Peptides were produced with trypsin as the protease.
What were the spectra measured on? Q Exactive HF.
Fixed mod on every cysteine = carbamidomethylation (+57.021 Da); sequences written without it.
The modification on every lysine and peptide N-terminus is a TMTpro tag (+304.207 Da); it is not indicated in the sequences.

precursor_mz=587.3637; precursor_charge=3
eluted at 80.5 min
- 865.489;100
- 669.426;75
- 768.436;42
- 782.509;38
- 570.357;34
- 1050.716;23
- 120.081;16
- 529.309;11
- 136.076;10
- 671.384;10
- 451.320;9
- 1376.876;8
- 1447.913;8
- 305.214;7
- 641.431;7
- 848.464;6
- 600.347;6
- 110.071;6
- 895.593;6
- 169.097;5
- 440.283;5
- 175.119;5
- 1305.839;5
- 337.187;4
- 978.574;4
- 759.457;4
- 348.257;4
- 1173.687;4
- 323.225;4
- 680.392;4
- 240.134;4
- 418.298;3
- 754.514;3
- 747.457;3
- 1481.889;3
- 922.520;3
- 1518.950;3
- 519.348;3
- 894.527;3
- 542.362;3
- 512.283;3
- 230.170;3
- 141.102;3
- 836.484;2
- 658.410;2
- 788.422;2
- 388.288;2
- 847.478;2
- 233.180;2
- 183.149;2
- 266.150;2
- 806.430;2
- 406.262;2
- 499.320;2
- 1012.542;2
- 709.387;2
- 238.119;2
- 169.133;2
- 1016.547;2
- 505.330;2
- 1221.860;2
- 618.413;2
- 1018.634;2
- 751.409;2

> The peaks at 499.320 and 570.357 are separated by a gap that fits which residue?
Observed 71.037, residue mass 71.037, matched to alanine (A).

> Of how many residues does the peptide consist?
Peptide length = 15 residues.

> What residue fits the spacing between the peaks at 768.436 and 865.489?
It works out to 97.053, which fits proline (P) (residue mass 97.053).

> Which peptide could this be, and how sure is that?
PPAVIIPPAAPLSGR
Est. probability: 0.99

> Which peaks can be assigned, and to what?
PA-CO internal (141.102) | PA internal (169.097) | y(1) (175.119) | PAA internal (240.134) | PPA internal (266.150) | intact tag (305.214) | PPAA internal (337.187) | b(2) (499.320) | y(5)-NH3 (512.283) | y(5) (529.309) | a(3) (542.362) | b(3) (570.357) | y(6) (600.347) | a(4) (641.431) | b(4) (669.426) | y(7) (671.384) | y(8)-NH3 (751.409) | a(5) (754.514) | y(8) (768.436) | b(5) (782.509) | y(9)-H2O (847.478) | y(9)-NH3 (848.464) | y(9) (865.489) | b(6) (895.593) | y(10) (978.574)

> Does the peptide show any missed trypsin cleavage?
There are none.

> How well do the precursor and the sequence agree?
Expected m/z 587.3633; deviation +0.7 ppm.

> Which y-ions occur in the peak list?
y1, y5, y6, y7, y8, y9 and y10.